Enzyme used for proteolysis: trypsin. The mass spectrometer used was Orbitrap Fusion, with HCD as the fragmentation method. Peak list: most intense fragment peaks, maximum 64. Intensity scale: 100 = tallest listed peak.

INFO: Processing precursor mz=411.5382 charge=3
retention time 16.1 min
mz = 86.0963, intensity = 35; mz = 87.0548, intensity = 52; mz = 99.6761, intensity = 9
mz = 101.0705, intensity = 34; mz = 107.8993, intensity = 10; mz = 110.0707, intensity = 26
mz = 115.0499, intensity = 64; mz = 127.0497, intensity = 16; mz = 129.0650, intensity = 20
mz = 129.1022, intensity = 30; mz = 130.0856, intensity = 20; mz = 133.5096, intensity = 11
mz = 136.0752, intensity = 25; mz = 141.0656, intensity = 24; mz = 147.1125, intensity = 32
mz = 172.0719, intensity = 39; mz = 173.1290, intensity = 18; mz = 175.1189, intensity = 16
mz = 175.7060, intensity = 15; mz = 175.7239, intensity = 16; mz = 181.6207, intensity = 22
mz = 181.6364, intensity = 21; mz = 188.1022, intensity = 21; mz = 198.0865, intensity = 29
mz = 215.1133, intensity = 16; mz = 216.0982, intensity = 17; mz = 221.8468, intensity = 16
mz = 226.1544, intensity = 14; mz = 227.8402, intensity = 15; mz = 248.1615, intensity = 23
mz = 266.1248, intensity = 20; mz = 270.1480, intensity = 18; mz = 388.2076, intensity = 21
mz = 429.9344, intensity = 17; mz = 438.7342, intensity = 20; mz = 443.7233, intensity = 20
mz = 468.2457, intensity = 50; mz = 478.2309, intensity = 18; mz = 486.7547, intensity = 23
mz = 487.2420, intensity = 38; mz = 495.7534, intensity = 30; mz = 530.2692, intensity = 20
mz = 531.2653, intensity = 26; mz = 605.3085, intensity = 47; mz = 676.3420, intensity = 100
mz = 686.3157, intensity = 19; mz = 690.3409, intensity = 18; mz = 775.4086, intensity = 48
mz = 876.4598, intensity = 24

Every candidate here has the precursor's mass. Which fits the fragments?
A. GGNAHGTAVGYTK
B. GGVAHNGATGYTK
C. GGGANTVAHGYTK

Choice C, GGGANTVAHGYTK.

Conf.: 0.99
Matched peaks: 87.0548 = a2, 101.0705 = internal GA-CO, 110.0707 = immonium H, 115.0499 = b2, 129.0650 = internal GA, 129.1022 = y1-H2O, 130.0856 = y1-NH3, 136.0752 = immonium Y, 147.1125 = y1, 172.0719 = b3, 188.1022 = internal NT-CO, 198.0865 = internal NT-H2O, 216.0982 = internal NT, 248.1615 = y2, 266.1248 = internal AHG, 388.2076 = y7(2+), 438.7342 = y8(2+), 468.2457 = y4, 486.7547 = y9-H2O(2+), 487.2420 = y9-NH3(2+), 495.7534 = y9(2+), 531.2653 = y10(2+), 605.3085 = y5, 676.3420 = y6, 775.4086 = y7, 876.4598 = y8